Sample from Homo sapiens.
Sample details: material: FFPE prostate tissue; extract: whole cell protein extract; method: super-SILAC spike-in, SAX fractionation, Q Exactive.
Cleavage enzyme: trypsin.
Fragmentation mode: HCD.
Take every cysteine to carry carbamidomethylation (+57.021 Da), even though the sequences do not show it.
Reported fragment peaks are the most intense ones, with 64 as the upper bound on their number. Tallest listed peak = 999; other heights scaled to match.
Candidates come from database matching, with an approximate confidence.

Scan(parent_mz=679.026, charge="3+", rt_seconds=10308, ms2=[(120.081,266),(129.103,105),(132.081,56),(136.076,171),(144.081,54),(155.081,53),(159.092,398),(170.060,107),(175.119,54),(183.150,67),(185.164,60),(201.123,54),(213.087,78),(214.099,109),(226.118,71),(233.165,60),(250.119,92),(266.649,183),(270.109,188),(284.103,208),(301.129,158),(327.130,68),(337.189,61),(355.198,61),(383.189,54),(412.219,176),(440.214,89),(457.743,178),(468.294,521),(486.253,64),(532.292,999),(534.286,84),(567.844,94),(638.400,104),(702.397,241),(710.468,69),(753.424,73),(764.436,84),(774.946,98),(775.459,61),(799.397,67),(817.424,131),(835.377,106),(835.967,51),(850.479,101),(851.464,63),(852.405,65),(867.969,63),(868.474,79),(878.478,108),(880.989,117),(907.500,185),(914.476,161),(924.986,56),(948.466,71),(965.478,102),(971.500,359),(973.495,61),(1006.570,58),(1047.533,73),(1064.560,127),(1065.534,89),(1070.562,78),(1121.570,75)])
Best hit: WNFEKFLVGPDGIPIM[+15.9949]R
Certainty: 99%
PTMs: oxidation on M16; Molecular formula: C96H143N23O24S; Intensity explained: 69%; Protein's organism: Homo sapiens; Residues the ladder does not order: F3-F6, G12-I13, P14-M16
Matched peaks: immonium F at 120.08; internal GP at 155.08; immonium W at 159.09; y1 at 175.12; internal PD at 213.09; y4 2+ at 266.65; internal GPD at 270.11; b2-NH3 at 284.10; b2 at 301.13; internal GPDG at 327.13; y8 2+ at 457.74; y4-CH4SO at 468.29; y9 2+ at 486.25; y4 at 532.29; y6-CH4SO at 638.40; y6 at 702.40; y7-CH4SO at 753.42; y7 at 817.42; b6-NH3 at 835.38; y15-CH4SO 2+ at 835.97; y8-CH4SO at 850.48; b6 at 852.41; y15 2+ at 867.97; y15 2+ isotope at 868.47; y9-CH4SO at 907.50; y8 at 914.48; y16 2+ at 924.99; b7-NH3 at 948.47; y9 at 971.50; y10-CH4SO at 1006.57; b8-NH3 at 1047.53; b8 at 1064.56; y10 at 1070.56; b9 at 1121.57